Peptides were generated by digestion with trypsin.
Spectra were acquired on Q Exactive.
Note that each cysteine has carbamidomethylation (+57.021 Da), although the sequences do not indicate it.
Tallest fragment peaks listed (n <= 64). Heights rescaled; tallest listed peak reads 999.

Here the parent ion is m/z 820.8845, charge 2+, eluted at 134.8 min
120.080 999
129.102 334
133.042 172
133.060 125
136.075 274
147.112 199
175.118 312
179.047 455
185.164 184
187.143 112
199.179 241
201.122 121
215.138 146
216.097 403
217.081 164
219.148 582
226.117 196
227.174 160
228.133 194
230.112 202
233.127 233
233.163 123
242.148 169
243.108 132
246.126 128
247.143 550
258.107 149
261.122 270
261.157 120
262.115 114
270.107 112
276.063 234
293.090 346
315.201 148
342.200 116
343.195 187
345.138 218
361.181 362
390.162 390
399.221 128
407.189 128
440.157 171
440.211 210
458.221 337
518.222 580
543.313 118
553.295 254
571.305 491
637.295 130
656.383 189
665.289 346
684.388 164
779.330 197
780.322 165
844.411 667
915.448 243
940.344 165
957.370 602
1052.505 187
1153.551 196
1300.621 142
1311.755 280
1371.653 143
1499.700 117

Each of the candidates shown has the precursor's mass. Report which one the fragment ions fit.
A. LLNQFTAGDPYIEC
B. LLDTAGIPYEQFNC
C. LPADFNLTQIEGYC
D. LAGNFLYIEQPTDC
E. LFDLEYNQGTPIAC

(B)
The b and y ions that match come to 2 for A, 8 for B, 1 for C, 2 for D and 2 for E.

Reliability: confident
Peaks accounted for: y1 179.047 | y2 293.090 | y3 440.157 | y7 957.370 | b2 227.174 | b3 342.200 | b6 571.305 | b7 684.388 | y2-17 276.063 | y7-17 940.344 | b6-18 553.295 | a2 199.179 | a6 543.313 | internal TAG 230.112 | internal AGI 242.148 | internal TAGI 343.195 | internal DTAG 345.138 | internal PYE 390.162 | internal PYEQ 518.222 | internal PYEQF 665.289 | internal PYEQFN 779.330 | F immonium 120.080 | C(cam) immonium 133.042 | Y immonium 136.075